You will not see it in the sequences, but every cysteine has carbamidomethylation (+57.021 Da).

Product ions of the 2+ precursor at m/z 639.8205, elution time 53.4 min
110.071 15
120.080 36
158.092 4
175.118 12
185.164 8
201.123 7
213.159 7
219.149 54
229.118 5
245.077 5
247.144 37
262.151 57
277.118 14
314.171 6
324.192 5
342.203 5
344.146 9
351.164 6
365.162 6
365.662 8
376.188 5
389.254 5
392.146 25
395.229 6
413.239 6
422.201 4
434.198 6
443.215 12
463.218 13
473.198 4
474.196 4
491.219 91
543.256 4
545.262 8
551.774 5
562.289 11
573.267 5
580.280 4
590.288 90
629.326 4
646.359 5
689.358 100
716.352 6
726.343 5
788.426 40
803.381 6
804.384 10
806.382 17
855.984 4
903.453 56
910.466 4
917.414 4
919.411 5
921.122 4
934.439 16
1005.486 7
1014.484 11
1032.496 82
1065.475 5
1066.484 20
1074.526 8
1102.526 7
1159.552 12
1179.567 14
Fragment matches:
y1: 175.12
y2: 262.15
y4: 434.20
y9: 903.45
y10: 1032.50
y11: 1179.57
b2: 247.14
b3: 376.19
b4: 491.22
b5: 590.29
b6: 689.36
b7: 788.43
y1-NH3: 158.09
y5-NH3: 474.20
y6-NH3: 573.27
y10-H2O: 1014.48
b4-H2O: 473.20
a2: 219.15
a4: 463.22
internal ED: 245.08
internal FE: 277.12
internal DVV: 314.17
internal EDV: 344.15
internal FED: 392.15
internal DVVV: 413.24
internal EDVV: 443.22
F immonium: 120.08
Peptide matches:
1) VFEDVVVGGDSR, probability 0.99
PTMs: none
Calculated monoisotopic mass: 1277.6252 Da
Mass error: +1.0 ppm
Bond coverage: 10 of 11
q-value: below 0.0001
Protein match: DEAD/DEAH box helicase domain-containing protein (TGME49_294350, A0A125YTI6)
Taxon: Toxoplasma gondii
Looks chimeric with: IVFDSPVCNAR, charge 2, m/z 639.32; its peaks: b2 213.16, b5 562.29, y6 716.35, y7 803.38, y9 1065.48

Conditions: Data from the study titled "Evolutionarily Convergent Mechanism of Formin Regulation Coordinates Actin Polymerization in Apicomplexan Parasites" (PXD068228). Sampled organism(s): Toxoplasma gondii ME49. Recorded for this sample: strain: ME49; extract: in-gel tryptic digest. Digestion of the proteins employed trypsin. The measurements were made on Orbitrap Eclipse.